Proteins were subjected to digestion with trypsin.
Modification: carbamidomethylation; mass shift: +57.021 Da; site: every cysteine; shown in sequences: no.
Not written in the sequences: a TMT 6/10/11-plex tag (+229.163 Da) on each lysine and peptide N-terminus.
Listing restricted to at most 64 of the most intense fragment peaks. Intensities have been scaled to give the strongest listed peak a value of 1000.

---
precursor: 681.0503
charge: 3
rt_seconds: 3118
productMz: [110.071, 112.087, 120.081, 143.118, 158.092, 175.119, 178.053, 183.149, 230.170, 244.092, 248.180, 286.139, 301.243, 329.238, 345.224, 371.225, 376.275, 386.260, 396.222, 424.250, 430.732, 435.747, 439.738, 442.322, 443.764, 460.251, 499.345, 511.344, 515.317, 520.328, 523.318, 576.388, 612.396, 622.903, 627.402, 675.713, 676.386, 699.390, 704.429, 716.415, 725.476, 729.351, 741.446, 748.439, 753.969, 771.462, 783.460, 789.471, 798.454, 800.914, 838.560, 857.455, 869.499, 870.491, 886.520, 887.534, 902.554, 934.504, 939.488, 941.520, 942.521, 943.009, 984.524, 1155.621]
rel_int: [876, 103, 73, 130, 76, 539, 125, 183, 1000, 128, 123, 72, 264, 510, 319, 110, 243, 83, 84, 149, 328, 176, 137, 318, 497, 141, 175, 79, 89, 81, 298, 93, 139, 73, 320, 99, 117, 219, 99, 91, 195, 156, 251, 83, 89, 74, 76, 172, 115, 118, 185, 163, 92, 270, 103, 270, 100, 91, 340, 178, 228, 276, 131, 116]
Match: VIGQNEAVDAVSNAIRR (prob. 0.99)
Elemental formula: C83[13C]4H150N27[15N]O28; Calculated mass: 2040.1279 Da; Precursor error: +0.6 ppm; Share of listed intensity explained: 43%; Bond coverage: 10 of 16; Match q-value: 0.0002; Order not fixed by the main ion series: V8-D9, A10-V11, S12-R16
Labelled peaks: 112.09 imm. R-NH3 | 158.09 y1-NH3 | 175.12 y1 | 230.17 tag ion | 286.14 int AVD | 301.24 a1 | 329.24 b1 | 442.32 b2 | 443.76 y8++ | 499.35 b3 | 627.40 b4 | 699.39 y6-NH3 | 716.42 y6 | 741.45 b5 | 798.45 y7-NH3 | 869.50 y8-NH3 | 870.49 b6 | 886.52 y8 | 941.52 b7 | 984.52 y9-NH3 | 1155.62 b9